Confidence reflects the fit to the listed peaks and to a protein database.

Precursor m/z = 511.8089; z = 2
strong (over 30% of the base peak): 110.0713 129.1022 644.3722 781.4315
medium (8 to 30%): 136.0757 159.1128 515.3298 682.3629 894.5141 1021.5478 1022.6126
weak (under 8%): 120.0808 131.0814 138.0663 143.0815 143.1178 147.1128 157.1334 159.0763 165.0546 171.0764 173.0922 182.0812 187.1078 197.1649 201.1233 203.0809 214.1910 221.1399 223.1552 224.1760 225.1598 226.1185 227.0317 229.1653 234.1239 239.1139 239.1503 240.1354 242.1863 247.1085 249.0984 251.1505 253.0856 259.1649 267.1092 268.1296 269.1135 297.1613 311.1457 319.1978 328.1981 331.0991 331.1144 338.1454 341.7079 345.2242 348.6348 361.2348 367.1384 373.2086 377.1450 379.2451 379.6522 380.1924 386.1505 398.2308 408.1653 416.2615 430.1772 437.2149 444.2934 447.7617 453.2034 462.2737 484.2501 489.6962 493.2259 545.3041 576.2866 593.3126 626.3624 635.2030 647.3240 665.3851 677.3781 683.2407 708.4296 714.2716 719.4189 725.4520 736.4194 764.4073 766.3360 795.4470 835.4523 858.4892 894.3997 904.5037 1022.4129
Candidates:
1) KLHEAVRAV [99%]
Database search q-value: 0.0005; From protein: Cullin-4A (CUL4A, Q13619); Protein's organism: Homo sapiens
Interpreted peaks:
345.2242	y3
444.2934	y4
515.3298	y5
644.3722	y6
781.4315	y7
894.5141	y8
447.7617	y8^2+
242.1863	b2
379.2451	b3
328.1981	y3-NH3
626.3624	y6-H2O
764.4073	y7-NH3
224.1760	b2-H2O
225.1598	b2-NH3
361.2348	b3-H2O
214.1910	a2
1022.6126	parent
223.1552	int LH-CO
239.1139	int HE-CO
249.0984	int HE-H2O
251.1505	int LH
267.1092	int HE
338.1454	int HEA
380.1924	int LHE
437.2149	int HEAV
110.0713	immonium H

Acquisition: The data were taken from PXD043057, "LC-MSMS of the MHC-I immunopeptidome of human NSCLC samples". The sample originates from Homo sapiens. Experimental condition: material: lung tumor tissue; clinical group: non-small cell lung carcinoma; extract: MHC class I immunoprecipitation (W6/32), eluted peptides. Prep note: protease digestion skipped. What were the spectra measured on? orbitrap.